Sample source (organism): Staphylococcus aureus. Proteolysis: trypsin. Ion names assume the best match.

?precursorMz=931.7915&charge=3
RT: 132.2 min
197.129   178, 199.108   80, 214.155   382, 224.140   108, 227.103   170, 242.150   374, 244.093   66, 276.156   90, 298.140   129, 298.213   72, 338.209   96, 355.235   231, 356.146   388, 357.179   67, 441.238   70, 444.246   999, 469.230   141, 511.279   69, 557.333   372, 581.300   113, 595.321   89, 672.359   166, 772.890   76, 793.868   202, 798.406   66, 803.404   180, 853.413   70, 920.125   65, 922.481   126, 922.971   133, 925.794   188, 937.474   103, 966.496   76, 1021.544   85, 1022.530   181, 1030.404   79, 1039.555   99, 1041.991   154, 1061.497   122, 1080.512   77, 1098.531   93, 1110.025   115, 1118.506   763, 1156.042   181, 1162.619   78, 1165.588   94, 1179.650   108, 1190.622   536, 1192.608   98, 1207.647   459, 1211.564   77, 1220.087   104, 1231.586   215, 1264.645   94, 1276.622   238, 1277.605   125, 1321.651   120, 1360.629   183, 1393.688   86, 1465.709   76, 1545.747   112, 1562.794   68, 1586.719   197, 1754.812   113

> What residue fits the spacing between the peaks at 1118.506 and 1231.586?
With a residue mass of 113.084, leucine or isoleucine (L/I) matches the gap of 113.080.

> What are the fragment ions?
y2	276.156
y4	444.246
y5	557.333
y6	672.359
y7	803.404
y9	1061.497
y10	1118.506
y11	1231.586
y12	1360.629
y14	1586.719
y14 2+	793.868
y16	1754.812
y19 2+	1041.991
y20 2+	1098.531
y21 2+	1156.042
y22 2+	1220.087
y23 2+	1276.622
b2	242.150
b3	355.235
b9	1039.555
b11	1207.647
b14	1562.794
y22-NH3 2+	1211.564
b2-H2O	224.140
b3-NH3	338.209
b5-NH3	581.300
b9-H2O	1021.544
b9-NH3	1022.530
b9-H2O 2+	511.279
b11-NH3	1190.622
b11-H2O 2+	595.321
b14-NH3	1545.747
b14-H2O 2+	772.890
b20-H2O 2+	1110.025
a2	214.155
a11	1179.650
prec-H2O 3+	925.794
int PE-CO	199.108
int PE	227.103
int QD	244.093
int APE	298.140
int PEE	356.146
int LQD	357.179
int PEEI	469.230

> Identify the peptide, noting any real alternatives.
QLLQDLGRDPAPEEIGEEMDLPAEK
Certainty: very high, 99%

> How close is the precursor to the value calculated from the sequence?
A theoretical m/z of 931.7919 puts the error at -0.4 ppm.

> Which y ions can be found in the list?
y2, y4, y5, y6, y7, y9, y10, y11, y12, y14, y16, y19, y20, y21, y22 and y23.

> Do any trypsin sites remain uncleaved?
missed=1; after R8.

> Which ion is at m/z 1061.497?
m/z 1061.497 represents y9, namely the last 9 residues (EEMDLPAEK), charge 1+.